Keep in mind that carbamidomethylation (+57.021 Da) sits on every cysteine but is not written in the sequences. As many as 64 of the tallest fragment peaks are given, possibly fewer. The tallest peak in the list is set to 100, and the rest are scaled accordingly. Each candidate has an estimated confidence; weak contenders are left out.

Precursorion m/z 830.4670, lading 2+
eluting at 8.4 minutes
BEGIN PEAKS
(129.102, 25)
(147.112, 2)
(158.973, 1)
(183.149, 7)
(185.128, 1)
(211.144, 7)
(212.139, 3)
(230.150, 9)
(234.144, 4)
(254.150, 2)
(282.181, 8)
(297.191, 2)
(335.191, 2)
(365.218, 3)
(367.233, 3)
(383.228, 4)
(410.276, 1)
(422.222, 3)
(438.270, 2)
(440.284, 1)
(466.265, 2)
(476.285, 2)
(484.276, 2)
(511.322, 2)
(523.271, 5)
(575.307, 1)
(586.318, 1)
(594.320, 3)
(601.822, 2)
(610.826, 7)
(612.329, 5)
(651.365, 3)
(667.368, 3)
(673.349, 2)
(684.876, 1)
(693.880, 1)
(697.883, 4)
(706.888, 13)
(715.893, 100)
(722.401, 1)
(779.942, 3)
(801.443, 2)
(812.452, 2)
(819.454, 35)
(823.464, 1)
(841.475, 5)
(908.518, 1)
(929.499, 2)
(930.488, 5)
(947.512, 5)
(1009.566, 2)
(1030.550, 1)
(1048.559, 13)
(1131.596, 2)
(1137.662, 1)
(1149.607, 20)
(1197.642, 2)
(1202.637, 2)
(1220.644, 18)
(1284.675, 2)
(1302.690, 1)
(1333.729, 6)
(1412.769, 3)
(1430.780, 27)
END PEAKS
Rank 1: TKPLATTQPAKTSTSK - 99%
Explained intensity: 92% | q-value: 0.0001 | From protein: Microtubule-associated protein 4 (MAP4, P27816) | Neutral mass: 1658.919 Da | Order not shown by the fragments: none
Annotated peaks:
715.893	y(14)²⁺
819.454	y(8)
1430.780	y(14)
129.102	y(1)-H2O
1149.607	y(11)
1220.644	y(12)
1048.559	y(10)
706.888	y(14)-H2O²⁺
230.150	b(2)
282.181	int PLA
183.149	int PL-CO
211.144	int PL
610.826	y(12)²⁺
1333.729	y(13)
612.329	int PLATTQ
947.512	y(9)
930.488	y(9)-NH3
523.271	y(5)
841.475	b(8)
383.228	int PLAT
234.144	y(2)
212.139	b(2)-H2O
779.942	y(15)²⁺
667.368	y(13)²⁺
422.222	y(4)
651.365	y(6)
1412.769	y(14)-H2O
511.322	b(5)
801.443	y(8)-H2O
335.191	y(3)
1202.637	y(12)-H2O
147.112	y(1)
1009.566	b(10)
297.191	int PAK
484.276	int PLATT
1131.596	y(11)-H2O
601.822	y(12)-H2O²⁺
929.499	y(9)-H2O
575.307	y(11)²⁺
823.464	b(8)-H2O
185.128	int LA
410.276	int KPLA
1137.662	b(11)
440.284	b(4)
586.318	int PAKTST
1030.550	y(10)-H2O
722.401	y(7)

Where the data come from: The sample comes from Homo sapiens. Conditions of this sample: material: right atrium biopsy; clinical group: mitral valve regurgitation; fraction: 12. For digestion, trypsin was used. The mass spectrometer used was Q Exactive, with HCD as the fragmentation method.